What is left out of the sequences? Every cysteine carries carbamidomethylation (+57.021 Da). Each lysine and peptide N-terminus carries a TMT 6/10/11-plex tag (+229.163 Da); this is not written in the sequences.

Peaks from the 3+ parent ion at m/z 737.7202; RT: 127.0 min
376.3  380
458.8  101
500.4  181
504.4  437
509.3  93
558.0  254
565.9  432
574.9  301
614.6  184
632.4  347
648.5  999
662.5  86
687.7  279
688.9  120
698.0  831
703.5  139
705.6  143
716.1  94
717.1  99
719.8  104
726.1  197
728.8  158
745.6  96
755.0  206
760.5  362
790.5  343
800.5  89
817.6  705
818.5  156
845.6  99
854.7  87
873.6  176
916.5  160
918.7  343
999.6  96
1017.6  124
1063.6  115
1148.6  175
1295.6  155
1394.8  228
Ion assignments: 376.3 -> y1 +K, 504.4 -> y2 +Q, 632.4 -> y3 +Q, 703.5 -> y4 +A, 760.5 -> y5 +G, 817.6 -> y6 +G, 916.5 -> y7 +V, 458.8 -> y7^2, 1063.6 -> y8 +F, 705.6 -> y12^2, 873.6 -> b7, 1017.6 -> b9 +GS, 509.3 -> b9^2, 1148.6 -> b10 +M, 574.9 -> b10^2, 1295.6 -> b11 +F, 648.5 -> b11^2, 1394.8 -> b12 +V, 698.0 -> b12^2, 755.0 -> b14^2 +GG, 790.5 -> b15^2 +A, 854.7 -> b16^2 +Q, 918.7 -> b17^2 +Q, 800.5 -> y6-NH3, 500.4 -> b9-H2O^2, 565.9 -> b10-H2O^2, 688.9 -> b12-H2O^2, 845.6 -> b16-H2O^2 or a7, 818.5 -> y6 isotope
Proposed peptide: VTEDAGAGSMFVGGAQQK - 99%
Chemical formula: C89[13C]8H157N23[15N]2O31S
Calculated mass: 2210.1407 Da
Mass error: -0.9 ppm
Share of listed intensity explained: 83%
Bonds covered: 11 of 17
From protein: Retinal-specific phospholipid-transporting ATPase ABCA4 (Abca4, O35600)
Species: Mus musculus
Measured neutral mass: 2210.139 Da
Order not shown by the fragments: V1-G6, G8-S9

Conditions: The sample is from Mus musculus. The digest was prepared with trypsin. The instrument in this experiment was Orbitrap Fusion Lumos; ions were fragmented by CID. Fragments were measured at unit resolution, so match them within 0.5 m/z.